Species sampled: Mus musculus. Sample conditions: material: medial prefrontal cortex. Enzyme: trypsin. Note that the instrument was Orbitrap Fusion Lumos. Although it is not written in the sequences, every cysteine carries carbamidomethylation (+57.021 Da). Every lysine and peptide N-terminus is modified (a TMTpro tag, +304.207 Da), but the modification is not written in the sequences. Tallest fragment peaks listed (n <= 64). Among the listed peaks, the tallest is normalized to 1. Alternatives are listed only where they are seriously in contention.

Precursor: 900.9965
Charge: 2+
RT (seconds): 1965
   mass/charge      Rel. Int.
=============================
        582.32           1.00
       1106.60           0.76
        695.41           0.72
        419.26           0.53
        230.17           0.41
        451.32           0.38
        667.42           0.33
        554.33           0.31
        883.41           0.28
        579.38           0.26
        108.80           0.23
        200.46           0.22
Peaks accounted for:
ion	m/z
y1 +K	451.32
y2 +Q	579.38
y7	1106.60
b1 +N	419.26
b2 +Y	582.32
b3 +I	695.41
a2	554.33
a3	667.42
Possible identities:
1) NYIPPSDMQK, probability 0.99
Modifications: only the fixed ones | Molecular formula: C68[13C]14H131N15[15N]4O23S | Theoretical neutral mass: 1799.9737 Da | Mass error: +2.6 ppm | Explained intensity: 79% | From protein: Nectin-3 (Nectin3, Q9JLB9) | Location: 442-451 | Taxon: Mus musculus | Residues the ladder does not order: P4-M8